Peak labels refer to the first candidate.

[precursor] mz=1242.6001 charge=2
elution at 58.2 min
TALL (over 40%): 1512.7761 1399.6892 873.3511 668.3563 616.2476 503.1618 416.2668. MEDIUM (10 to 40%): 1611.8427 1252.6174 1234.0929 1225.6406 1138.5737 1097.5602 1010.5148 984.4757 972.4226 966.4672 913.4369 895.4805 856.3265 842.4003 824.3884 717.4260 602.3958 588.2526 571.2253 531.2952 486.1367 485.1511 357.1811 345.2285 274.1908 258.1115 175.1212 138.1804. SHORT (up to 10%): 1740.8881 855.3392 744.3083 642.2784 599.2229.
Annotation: y1 at 175.1212, int QE at 258.1115, y2 at 274.1908, y3 at 345.2285, int DIQ at 357.1811, y4 at 416.2668, b4-H2O at 485.1511, b4-NH3 at 486.1367, b4 at 503.1618, y5 at 531.2952, a5 at 588.2526, b5-NH3 at 599.2229, b5 at 616.2476, y6 at 668.3563, b6 at 744.3083, b7-H2O at 855.3392, b7-NH3 at 856.3265, b7 at 873.3511, y8 at 895.4805, b8 at 972.4226, y9 at 1010.5148, y10 at 1138.5737, precursor-NH3^2+ at 1234.0929, y11 at 1252.6174, y12 at 1399.6892, y13 at 1512.7761, y14 at 1611.8427, y15 at 1740.8881
Proposed peptide: (fo)-MNNDIQEVLFNQDNIHDAAVR (prob. 65%)

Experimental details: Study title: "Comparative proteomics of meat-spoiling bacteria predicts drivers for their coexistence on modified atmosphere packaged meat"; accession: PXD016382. The sample: material: bacterial cells; medium: meat simulation medium; time: exponential growth phase. The enzyme used for digestion was trypsin. Instrument and fragmentation method: Q Exactive HF-X, HCD.